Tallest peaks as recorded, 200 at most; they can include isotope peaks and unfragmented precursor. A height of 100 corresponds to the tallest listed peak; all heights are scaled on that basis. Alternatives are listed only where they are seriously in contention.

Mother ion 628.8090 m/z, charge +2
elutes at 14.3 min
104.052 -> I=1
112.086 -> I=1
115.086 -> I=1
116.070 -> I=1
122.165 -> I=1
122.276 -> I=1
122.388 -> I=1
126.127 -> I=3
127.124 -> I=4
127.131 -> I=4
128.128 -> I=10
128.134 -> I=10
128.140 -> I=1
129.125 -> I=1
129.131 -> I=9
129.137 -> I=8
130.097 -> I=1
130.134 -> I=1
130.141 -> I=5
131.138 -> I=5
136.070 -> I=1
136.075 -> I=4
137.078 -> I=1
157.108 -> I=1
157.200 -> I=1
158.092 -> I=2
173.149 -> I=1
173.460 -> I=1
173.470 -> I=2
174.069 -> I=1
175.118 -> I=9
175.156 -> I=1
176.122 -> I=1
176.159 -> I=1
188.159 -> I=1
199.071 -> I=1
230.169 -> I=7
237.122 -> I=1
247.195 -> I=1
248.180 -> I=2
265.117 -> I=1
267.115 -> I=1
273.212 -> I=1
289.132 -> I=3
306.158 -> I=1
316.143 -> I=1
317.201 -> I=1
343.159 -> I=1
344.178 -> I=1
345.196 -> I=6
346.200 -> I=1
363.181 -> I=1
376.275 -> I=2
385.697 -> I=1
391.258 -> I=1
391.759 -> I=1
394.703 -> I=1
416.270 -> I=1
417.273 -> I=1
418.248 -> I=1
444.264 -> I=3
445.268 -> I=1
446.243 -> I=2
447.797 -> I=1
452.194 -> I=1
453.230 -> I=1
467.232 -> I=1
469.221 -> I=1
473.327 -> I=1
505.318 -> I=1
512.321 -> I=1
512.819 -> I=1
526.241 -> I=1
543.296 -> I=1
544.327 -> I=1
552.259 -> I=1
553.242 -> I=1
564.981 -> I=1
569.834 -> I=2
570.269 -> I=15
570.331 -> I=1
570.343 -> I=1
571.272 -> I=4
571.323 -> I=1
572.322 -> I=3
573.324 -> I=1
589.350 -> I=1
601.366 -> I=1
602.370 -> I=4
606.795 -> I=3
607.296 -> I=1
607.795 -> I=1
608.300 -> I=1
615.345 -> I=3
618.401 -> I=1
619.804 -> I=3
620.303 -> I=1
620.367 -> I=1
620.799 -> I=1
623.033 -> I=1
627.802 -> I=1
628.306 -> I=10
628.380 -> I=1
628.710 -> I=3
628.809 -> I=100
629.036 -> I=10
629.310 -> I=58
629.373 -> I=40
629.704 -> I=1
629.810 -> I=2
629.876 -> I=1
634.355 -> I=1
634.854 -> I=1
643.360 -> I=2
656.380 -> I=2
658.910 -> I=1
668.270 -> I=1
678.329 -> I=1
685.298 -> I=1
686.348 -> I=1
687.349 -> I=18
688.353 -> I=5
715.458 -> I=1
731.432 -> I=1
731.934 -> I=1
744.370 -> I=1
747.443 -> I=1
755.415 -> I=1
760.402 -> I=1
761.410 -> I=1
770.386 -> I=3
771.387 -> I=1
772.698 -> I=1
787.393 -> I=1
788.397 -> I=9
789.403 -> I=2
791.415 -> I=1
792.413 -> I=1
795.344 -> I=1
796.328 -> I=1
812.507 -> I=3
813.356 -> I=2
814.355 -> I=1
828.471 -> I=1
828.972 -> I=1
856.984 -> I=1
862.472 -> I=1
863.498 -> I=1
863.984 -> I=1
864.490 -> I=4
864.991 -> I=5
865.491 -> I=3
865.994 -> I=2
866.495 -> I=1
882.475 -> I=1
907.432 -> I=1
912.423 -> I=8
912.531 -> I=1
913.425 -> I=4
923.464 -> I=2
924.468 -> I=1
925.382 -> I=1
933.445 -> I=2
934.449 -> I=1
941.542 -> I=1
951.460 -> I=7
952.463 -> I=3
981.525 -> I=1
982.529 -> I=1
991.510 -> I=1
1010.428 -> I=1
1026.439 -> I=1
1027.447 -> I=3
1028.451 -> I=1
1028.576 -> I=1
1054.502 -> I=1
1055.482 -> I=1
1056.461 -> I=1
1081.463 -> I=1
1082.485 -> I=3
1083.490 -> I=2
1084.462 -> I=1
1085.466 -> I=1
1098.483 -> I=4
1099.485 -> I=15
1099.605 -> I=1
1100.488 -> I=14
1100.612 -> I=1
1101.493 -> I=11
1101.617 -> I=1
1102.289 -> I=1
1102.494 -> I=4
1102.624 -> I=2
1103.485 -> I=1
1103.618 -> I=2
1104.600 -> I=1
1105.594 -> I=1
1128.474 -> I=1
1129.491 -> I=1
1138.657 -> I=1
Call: (tmt)-DVQDTYMR
Probability correct: 0.99
Modified residues: a TMT 6/10/11-plex tag on the N-terminus
Molecular formula: C50[13C]4H86N13[15N]O18S
Calculated mass: 1255.6070 Da
Share of listed intensity explained: 63%
Bond coverage: 7 of 7
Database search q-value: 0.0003
Observed mass: 1255.603 Da
Identified fragments: 175.118 y1, 306.158 y2, 469.221 y3, 570.269 y4, 685.298 y5, 813.356 y6, 912.423 y7, 345.196 b1, 444.264 b2, 572.322 b3, 687.349 b4, 788.397 b5, 951.460 b6, 157.108 y1-H2O, 158.092 y1-NH3, 289.132 y2-NH3, 452.194 y3-NH3, 552.259 y4-H2O, 553.242 y4-NH3, 668.270 y5-NH3, 795.344 y6-H2O, 796.328 y6-NH3, 770.386 b5-H2O, 933.445 b6-H2O, 317.201 a1, 416.270 a2, 544.327 a3, 760.402 a5, 923.464 a6, 619.804 prec-H2O++, 628.809 prec++, 237.122 int(TY-CO), 265.117 int(TY), 343.159 int(VQD), 104.052 imm(M), 112.086 imm(R-NH3), 136.075 imm(Y), 230.169 tag ion, 126.127 tag reporter, 127.124 tag reporter, 127.131 tag reporter, 128.128 tag reporter, 128.134 tag reporter, 128.140 tag reporter, 129.125 tag reporter, 129.131 tag reporter, 129.137 tag reporter, 130.134 tag reporter, 130.141 tag reporter, 131.138 tag reporter, 137.078 imm(Y) 13C, 176.122 y1 13C, 346.200 b1 13C, 417.273 a2 13C, 445.268 b2 13C, 571.272 y4 13C, 573.324 b3 13C, 620.303 prec-H2O++ 13C, 629.310 prec++ 13C, 629.810 prec++ 13C2, 688.353 b4 13C, 761.410 a5 13C, 771.387 b5-H2O 13C, 789.403 b5 13C, 814.355 y6 13C, 913.425 y7 13C, 924.468 a6 13C, 934.449 b6-H2O 13C, 952.463 b6 13C
Probable second peptide in the scan: (tmt)-SEPIPEK(tmt) (2+, m/z 629.37): 376.275 y1, 446.243 b2, 505.318 y2, 543.296 b3, 602.370 y3, 656.380 b4, 715.458 y4, 812.507 y5, 882.475 b6, 941.542 y6

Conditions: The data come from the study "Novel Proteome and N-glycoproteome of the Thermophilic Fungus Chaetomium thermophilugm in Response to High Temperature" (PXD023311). Derived from Thermochaetoides thermophila. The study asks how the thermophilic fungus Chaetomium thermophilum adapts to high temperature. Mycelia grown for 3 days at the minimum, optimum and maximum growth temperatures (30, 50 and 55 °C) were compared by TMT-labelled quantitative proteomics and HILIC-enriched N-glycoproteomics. Sample conditions: strain: CGMCC 3.17990; material: mycelium; medium: CCM medium; time: 3 days growth; temperature: 30, 50 and 55 °C mixed in one TMT set; fraction: 7. Enzyme used for proteolysis: trypsin. Mass spectrometer Q Exactive Plus, fragmentation HCD.